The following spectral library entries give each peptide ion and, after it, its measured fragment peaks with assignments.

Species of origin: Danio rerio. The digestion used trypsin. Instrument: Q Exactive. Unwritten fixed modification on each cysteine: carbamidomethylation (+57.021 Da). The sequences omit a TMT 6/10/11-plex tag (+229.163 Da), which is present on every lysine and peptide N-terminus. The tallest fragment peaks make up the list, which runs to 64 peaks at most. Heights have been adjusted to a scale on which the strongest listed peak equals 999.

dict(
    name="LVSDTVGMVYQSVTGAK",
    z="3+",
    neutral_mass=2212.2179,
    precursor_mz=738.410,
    peak_list=[
    (104.053, 129, "imm. M"),
    (107.274, 131),
    (122.558, 136),
    (136.076, 165, "imm. Y"),
    (230.170, 727, "cleaved tag"),
    (376.276, 249, "y1"),
    (447.314, 157, "y2"),
    (504.335, 489, "y3"),
    (538.733, 170),
    (605.382, 697, "y4"),
    (644.381, 472, "b4"),
    (745.425, 157, "b5"),
    (791.484, 162, "y6"),
    (901.519, 999, "b7"),
    (1032.557, 427, "b8"),
    (2187.338, 190)
]
)
Confidence: almost certain, 99%